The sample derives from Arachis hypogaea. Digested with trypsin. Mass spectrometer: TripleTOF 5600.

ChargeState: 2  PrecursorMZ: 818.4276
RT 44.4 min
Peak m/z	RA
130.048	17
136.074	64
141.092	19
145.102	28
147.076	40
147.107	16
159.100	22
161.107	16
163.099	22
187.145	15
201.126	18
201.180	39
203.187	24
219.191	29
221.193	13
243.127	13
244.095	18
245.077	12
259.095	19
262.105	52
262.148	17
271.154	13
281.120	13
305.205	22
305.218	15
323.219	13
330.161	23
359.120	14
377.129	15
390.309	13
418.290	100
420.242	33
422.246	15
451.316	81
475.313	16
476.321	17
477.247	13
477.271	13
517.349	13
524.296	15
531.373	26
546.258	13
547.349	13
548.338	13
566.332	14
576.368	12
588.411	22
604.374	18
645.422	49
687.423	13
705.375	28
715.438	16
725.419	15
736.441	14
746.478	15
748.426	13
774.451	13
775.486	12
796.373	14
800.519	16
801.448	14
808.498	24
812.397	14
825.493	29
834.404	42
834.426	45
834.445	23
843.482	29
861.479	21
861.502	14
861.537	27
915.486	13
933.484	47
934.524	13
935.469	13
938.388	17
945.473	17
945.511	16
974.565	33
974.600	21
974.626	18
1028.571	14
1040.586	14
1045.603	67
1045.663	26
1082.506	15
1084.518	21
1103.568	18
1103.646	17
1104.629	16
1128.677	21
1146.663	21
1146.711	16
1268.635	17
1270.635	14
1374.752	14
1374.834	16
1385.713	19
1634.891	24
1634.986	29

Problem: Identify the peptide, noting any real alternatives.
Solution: (itraq8)-LLNESLATLDDQ
Chance of being right: 0.99

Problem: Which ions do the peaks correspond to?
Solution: 130.048 = y1-NH3; 147.076 = y1; 244.095 = y2-H2O; 245.077 = y2-NH3; 262.105 = y2; 359.120 = y3-H2O; 377.129 = y3; 390.309 = a1; 418.290 = b1; 531.373 = b2; 645.422 = b3; 843.482 = b5-H2O; 861.502 = b5; 974.565 = b6; 1045.603 = b7; 1128.677 = b8-H2O; 1146.663 = b8; 1374.752 = b10